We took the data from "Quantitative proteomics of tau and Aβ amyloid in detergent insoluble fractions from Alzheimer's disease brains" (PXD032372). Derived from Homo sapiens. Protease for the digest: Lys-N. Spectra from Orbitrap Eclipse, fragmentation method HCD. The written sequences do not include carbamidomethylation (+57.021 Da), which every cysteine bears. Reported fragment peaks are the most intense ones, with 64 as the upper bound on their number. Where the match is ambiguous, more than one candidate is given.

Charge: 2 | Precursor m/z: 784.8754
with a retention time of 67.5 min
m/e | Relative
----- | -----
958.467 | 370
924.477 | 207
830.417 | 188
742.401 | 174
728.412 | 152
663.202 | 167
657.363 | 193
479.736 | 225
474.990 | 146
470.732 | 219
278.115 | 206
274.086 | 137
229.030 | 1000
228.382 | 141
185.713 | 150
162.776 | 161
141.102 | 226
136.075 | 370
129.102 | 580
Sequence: KAALDGTPGM[Oxidation]IGYGMA
Chance of being right: 60%
Observed mass: 1567.736 Da
Labelled peaks: 136.08 immonium Y | 958.47 b10 | 479.74 b10 2+ | 470.73 b10-H2O 2+ | 278.12 y3 | 657.36 b7